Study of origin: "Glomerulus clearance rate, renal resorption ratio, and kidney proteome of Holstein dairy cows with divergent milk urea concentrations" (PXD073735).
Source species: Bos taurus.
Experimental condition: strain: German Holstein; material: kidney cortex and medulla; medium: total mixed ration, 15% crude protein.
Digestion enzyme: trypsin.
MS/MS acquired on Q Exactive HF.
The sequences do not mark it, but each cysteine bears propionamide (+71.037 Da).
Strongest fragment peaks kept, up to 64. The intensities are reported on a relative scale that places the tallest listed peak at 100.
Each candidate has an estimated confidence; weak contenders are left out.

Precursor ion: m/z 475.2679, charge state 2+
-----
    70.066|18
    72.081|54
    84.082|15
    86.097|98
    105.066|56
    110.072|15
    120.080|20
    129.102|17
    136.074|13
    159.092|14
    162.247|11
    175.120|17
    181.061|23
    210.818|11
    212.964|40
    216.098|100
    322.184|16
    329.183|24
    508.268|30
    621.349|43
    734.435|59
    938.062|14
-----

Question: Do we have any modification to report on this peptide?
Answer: No, there is none to report.

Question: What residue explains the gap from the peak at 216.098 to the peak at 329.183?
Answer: The gap is 113.085, which matches leucine or isoleucine (L/I), residue mass 113.084.

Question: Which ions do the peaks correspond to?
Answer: 175.120 = y1 | 322.184 = y2 | 508.268 = y3 | 621.349 = y4 | 734.435 = y5 | 216.098 = b2 | 329.183 = b3 | 86.097 = L/I immonium | 120.080 = F immonium | 159.092 = W immonium

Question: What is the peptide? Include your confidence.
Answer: SQLLWFR
Match probability: 99%